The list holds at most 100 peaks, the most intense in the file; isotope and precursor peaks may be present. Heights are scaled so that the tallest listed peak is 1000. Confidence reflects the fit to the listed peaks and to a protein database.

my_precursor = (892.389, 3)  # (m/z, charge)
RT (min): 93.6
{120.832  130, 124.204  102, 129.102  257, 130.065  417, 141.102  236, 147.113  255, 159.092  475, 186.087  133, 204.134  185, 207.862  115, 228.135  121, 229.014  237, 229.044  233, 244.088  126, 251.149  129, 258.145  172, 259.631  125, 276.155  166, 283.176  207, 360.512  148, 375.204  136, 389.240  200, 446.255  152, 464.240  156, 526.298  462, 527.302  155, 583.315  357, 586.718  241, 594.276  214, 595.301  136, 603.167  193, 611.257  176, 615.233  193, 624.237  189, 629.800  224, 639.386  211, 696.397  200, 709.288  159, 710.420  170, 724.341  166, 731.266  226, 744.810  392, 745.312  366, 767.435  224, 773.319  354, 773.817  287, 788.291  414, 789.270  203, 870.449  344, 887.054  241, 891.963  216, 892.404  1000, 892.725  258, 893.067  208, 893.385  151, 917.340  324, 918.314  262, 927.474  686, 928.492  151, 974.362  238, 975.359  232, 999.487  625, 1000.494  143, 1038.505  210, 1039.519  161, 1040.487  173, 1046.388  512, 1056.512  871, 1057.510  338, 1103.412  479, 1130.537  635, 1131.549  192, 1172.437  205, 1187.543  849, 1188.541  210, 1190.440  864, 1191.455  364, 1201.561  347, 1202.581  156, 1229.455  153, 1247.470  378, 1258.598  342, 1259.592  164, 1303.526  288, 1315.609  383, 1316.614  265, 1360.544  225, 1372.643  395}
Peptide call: KPDC[Carbamidomethyl]DDWESGLNAMEC[Carbamidomethyl]ALH[Carbamidomethyl]LEK (very weak, 25%) / KPDC[Carbamidomethyl]DDWESGLNAME[Carbamidomethyl]C[Carbamidomethyl]ALHLEK (very weak, 20%)
Precursor neutral mass: 2674.145 Da
Marked peaks (first sequence): y1-H2O at 129.102, y1 at 147.113, immonium W at 159.092, internal NA at 186.087, internal LN at 228.135, y2-H2O at 258.145, y2 at 276.155, y3 at 389.240, y7 2+ at 464.240, y4 at 583.315, b10-H2O 2+ at 586.718, y9 2+ at 594.276, y10 2+ at 629.800, y5 at 696.397, b12 2+ at 709.288, b6 at 731.266, b13 2+ at 744.810, b13 2+ 13C at 745.312, y6 at 767.435, b7 at 917.340, y7 at 927.474, y8-H2O at 1038.505, b8 at 1046.388, y8 at 1056.512, y8 13C at 1057.510, b10-H2O at 1172.437, y9 at 1187.543, y9 13C at 1188.541, b10 at 1190.440, y10 at 1258.598, y10 13C at 1259.592, b11 at 1303.526, y11 at 1372.643

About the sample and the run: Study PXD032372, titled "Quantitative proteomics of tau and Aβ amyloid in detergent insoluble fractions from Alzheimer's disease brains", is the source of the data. The sample originates from Homo sapiens. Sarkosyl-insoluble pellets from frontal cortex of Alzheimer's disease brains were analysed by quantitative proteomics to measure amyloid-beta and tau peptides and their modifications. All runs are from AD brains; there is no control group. Recorded for this sample: material: frontal cortex; clinical group: Alzheimer's disease. The protein sample was treated with trypsin for digestion. Peptides were fragmented with HCD and the spectra were recorded on Orbitrap Eclipse.